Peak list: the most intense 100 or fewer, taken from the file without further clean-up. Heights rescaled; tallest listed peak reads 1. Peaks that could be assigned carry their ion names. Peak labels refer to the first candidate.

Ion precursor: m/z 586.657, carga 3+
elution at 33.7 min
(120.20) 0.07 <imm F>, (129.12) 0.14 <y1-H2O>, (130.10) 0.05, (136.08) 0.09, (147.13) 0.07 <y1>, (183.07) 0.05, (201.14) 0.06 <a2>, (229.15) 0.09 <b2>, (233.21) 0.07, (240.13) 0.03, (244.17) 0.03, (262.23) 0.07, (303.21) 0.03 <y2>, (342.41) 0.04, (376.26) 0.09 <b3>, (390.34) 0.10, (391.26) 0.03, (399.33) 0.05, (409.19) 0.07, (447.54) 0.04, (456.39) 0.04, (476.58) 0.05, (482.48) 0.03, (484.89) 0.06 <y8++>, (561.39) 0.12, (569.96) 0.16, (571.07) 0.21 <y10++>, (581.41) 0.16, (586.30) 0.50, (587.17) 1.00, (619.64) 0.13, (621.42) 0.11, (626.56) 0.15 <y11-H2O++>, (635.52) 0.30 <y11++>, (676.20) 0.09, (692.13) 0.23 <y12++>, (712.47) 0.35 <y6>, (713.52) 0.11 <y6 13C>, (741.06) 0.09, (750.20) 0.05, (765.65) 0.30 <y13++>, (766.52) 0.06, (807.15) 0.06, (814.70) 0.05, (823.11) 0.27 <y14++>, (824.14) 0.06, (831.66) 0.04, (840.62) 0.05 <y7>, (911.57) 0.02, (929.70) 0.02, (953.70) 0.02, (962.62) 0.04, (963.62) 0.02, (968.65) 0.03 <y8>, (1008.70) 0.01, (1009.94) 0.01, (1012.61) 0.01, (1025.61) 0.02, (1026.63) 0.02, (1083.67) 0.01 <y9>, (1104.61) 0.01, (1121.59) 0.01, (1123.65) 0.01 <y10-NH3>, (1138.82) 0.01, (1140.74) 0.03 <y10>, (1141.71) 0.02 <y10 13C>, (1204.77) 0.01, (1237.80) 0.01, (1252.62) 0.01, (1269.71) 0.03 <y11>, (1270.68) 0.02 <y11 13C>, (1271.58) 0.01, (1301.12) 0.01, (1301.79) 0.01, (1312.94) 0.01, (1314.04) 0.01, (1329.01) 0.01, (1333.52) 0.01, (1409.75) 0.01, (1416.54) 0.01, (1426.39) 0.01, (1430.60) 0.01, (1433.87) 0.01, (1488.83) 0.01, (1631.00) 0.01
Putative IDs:
* LDFLEGDQKPLAQRK, probability 0.99
Formula: C78H128N22O24; Calculated monoisotopic mass: 1756.9472 Da; Intensity explained: 42%; From protein: Probable rRNA-processing protein EBP2 (EBNA1BP2, Q99848); Position in protein: 210-224

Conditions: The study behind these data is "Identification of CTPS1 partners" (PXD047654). Species of origin: Homo sapiens. Recorded for this sample: strain: HEK293T; material: cells; extract: GFP-Trap immunoprecipitate, on-bead tryptic digest. The proteins were cleaved with trypsin. Peptides were fragmented with HCD and the spectra were recorded on Orbitrap Fusion. Fragments were measured at unit resolution, so match them within 0.5 m/z.